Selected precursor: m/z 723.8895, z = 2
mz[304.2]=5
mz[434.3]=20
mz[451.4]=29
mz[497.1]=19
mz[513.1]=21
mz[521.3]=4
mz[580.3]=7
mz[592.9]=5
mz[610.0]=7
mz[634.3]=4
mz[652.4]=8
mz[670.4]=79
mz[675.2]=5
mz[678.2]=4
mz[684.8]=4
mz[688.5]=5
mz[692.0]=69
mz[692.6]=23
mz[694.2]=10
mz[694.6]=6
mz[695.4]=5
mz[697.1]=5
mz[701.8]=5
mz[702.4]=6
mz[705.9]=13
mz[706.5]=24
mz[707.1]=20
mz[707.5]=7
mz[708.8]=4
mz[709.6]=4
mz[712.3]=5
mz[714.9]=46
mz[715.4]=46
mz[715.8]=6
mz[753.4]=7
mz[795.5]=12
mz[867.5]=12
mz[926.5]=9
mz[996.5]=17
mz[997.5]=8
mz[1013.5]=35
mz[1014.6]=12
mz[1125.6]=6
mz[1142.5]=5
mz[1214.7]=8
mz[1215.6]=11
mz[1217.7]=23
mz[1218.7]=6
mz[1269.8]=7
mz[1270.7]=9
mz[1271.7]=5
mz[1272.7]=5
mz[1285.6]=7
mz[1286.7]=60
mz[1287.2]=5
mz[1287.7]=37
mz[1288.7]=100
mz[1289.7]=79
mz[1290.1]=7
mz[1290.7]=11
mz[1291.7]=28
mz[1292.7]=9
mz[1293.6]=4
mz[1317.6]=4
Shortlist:
  [TMTpro]-ESMTNEK[TMTpro] (very strong, 99%)
Modifications: a TMTpro tag on the N-terminus and a TMTpro tag on K7
Calculated mass: 1445.7681 Da
Error: -2.5 ppm
Explained intensity: 21%
Bond coverage: 6 of 6
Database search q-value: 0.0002
From protein: Proliferation marker protein Ki-67 (MKI67, P46013)
Residues whose order the peaks leave open: none
Fragment ions: 434.3 b1, 451.4 y1, 521.3 b2, 580.3 y2, 634.3 b3-18, 652.4 b3, 714.9 p-18^2, 753.4 b4, 795.5 y4, 867.5 b5, 926.5 y5, 996.5 b6, 997.5 b6 13C, 1013.5 y6, 1014.6 y6 13C

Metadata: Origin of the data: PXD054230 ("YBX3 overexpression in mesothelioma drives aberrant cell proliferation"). Derived from Homo sapiens. OOPS (AGPC phase partition) interfaces and inputs solubilised in RapiGest, reduced, alkylated, trypsin digested, TMTpro labelled, high-pH reverse-phase fractionated; nano-LC C18 on Orbitrap Eclipse, DDA with TMT MS2/MS3. The enzyme used for digestion was trypsin. Tandem mass spectra were obtained by CID. Fragments were measured at unit resolution, so match them within 0.5 m/z.